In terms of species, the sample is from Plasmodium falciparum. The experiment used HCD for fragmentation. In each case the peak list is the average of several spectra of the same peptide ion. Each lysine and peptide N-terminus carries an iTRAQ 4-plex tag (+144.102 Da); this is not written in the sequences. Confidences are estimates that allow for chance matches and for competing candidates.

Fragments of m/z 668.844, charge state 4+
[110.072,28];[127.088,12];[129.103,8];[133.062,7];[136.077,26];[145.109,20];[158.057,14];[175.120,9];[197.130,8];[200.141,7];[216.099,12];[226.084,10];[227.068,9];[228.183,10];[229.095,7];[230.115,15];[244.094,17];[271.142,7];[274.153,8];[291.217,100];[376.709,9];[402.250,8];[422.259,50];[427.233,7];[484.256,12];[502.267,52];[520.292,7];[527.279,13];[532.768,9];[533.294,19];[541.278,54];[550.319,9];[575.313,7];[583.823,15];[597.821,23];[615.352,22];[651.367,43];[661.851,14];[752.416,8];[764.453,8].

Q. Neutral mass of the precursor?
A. Take the m/z, subtract 1.00728, multiply what remains by 4, and you get 2671.347 Da.

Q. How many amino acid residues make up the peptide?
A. 20 residues.

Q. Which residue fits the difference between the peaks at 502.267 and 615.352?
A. That is a gap of 113.085, so it matches leucine or isoleucine (L/I) (residue mass 113.084).

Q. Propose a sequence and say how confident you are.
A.
#1 ELDIHTNNIQNTQDQITQMK - 0.99

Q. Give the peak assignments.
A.
110.072: immonium H
145.109: intact tag
216.099: internal TN
229.095: internal NN
230.115: internal TQ
244.094: internal QD
274.153: b1
291.217: y1
376.709: b5^2
422.259: y2
427.233: b6^2
484.256: b7^2
502.267: b3
532.768: b8-NH3^2
533.294: y3-NH3
541.278: b8^2
550.319: y3
597.821: b9^2
615.352: b4
651.367: y4
661.851: b10^2
752.416: b5
764.453: y5

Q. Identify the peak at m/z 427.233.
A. m/z: 427.233 | Ion: b6^2 | Description: the first 6 residues (ELDIHT), charge 2+